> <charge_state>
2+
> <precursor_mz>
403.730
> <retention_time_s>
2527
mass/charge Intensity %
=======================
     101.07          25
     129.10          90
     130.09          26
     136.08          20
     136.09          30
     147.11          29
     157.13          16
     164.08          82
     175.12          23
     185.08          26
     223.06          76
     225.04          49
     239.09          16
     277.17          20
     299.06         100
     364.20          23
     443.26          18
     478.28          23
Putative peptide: [Delta:H(2)C(2)]-HISPQAK
Confidence: very likely
Modified residues: an acetaldehyde adduct on the N-terminus
Monoisotopic mass: 805.4446 Da
Share of listed intensity explained: 50%
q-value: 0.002
Protein: Alpha-galactosidase A (GLA, P06280)
Organism: Homo sapiens
Observed mass: 805.445 Da
Peak labels:
129.10 y1-18
164.08 b1
136.09 a1
147.11 y1
130.09 y1-17
101.07 imm Q
364.20 b3
277.17 b2
443.26 y4

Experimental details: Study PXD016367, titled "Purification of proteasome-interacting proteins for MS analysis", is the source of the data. The specimen is from Homo sapiens. Sample conditions: strain: HCT116; material: cells; treatment: formaldehyde cross-linking 0.2%; extract: anti-FLAG pull-down, FLAG peptide elution. The protein sample was treated with trypsin for digestion. Run on Q Exactive, fragmented with HCD.